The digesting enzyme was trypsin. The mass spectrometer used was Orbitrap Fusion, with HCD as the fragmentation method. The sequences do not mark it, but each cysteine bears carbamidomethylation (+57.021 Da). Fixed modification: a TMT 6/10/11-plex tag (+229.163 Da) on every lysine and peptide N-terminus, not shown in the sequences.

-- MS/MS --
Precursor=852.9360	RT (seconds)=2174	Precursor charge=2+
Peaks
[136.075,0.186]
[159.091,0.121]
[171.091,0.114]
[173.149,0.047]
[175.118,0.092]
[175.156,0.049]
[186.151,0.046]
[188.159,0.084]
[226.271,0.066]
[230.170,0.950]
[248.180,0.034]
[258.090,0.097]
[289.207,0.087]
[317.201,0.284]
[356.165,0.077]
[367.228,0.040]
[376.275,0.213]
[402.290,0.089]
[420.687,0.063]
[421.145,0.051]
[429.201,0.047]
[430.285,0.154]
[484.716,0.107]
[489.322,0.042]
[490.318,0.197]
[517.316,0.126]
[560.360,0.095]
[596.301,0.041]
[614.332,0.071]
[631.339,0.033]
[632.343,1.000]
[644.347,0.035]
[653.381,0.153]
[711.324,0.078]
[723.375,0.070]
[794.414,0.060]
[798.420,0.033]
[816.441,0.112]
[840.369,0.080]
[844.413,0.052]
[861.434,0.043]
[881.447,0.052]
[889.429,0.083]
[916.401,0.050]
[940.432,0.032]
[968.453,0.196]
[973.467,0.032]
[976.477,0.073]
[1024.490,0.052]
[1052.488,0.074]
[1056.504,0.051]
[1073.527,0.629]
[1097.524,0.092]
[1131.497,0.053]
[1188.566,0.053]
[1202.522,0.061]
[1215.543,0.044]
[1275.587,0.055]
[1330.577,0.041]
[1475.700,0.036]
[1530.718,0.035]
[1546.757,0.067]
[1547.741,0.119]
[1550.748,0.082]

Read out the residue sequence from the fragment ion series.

The precursor ion (m/z 852.9360, charge 2+) has a neutral mass of 1703.857 Da.

y ions: C-terminus first, starting mass water plus a proton (19.018):
y1 376.275: +357.257 = K(+229.16)
y2 490.318: +114.043 = N
y3 653.381: +163.063 = Y
y4 816.441: +163.060 = Y
y5 976.477: +160.036 = C(+57.02)
y6 1073.527: +97.050 = P
y8 1275.587: +202.060 = a gap consistent with A + M, or D + S
Last y -> MH+ (whole peptide): 429.28 = a gap consistent with L/I + S, or T + V, after taking off the terminal +229.16

b series (read from the N-terminus; start 1.007, a proton):
b1 317.201: +316.194 = S with the terminal +229.16
b2 430.285: +113.084 = L/I
b3 517.316: +87.031 = S
b4 632.343: +115.027 = D
b6 889.429: +257.086 = a gap consistent with C(+57.02) + P, or E + Q
b7 1052.488: +163.059 = Y
b8 1215.543: +163.055 = Y
Remaining mass between the last b ion and MH+ - H2O: 471.31 = a gap consistent with K(+229.16) + N

The peptide in the match is SLSDPCYYNK, at 1703.859 Da by calculation. Caveat: nothing in these steps tells L from I.

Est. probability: 0.99
Explained peaks:
Y immonium	136.08
intact tag	230.17
PC internal	258.09
a1	289.21
b1	317.20
y1	376.28
a2	402.29
b2	430.29
a3	489.32
y2	490.32
b3	517.32
b4-H2O	614.33
b4	632.34
y3	653.38
y4	816.44
p-NH3^2+	844.41
a6	861.43
b6	889.43
y5	976.48
a7	1024.49
b7	1052.49
y6-NH3	1056.50
y6	1073.53
b8	1215.54
y8	1275.59